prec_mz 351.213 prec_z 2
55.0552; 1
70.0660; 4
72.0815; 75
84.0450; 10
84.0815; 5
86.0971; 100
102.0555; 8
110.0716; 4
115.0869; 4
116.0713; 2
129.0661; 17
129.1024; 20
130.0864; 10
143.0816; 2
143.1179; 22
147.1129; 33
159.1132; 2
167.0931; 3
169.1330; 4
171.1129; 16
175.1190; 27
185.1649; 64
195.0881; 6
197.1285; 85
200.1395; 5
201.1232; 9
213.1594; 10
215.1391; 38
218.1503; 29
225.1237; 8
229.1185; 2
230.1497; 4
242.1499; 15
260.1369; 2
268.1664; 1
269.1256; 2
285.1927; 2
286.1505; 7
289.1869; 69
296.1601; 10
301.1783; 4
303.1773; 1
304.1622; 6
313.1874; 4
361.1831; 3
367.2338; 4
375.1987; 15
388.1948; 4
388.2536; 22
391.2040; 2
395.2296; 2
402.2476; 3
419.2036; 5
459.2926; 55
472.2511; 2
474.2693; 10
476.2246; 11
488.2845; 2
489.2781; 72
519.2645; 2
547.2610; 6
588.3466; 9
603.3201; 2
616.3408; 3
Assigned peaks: 72.0815 V immonium, 84.0450 E-H2O immonium, 84.0815 K-NH3 immonium, 86.0971 L/I immonium, 102.0555 a1, 115.0869 internal AA-CO, 129.1024 y1-H2O, 130.0864 y1-NH3, 143.0816 internal AA, 143.1179 internal AV-CO, 147.1129 y1, 171.1129 internal AV, 200.1395 y2-H2O, 201.1232 y2-NH3, 215.1391 a2, 218.1503 y2, 225.1237 b2-H2O, 230.1497 y5++, 242.1499 internal AVA, 289.1869 y3, 296.1601 b3-H2O, 313.1874 internal AVAA, 388.2536 y4, 395.2296 b4-H2O, 459.2926 y5
Proposed sequence: EIAVAAK
Assignment confidence: secure, 98%
Mods: none
Matched intensity: 58%
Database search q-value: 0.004
From protein: Succinate--CoA ligase [ADP-forming] subunit beta (sucC, Q0RRK0)
Protein's organism: Frankia alni
Neutral mass: 700.411 Da

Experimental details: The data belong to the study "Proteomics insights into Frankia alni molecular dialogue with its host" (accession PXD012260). Source species: Frankia alni ACN14a. Proteins briefly run into SDS-PAGE, excised as a single band, trypsin-digested; peptides analysed by nanoLC-MS/MS on a Q Exactive HF. Sample conditions: strain: ACN14a. The protease used was trypsin.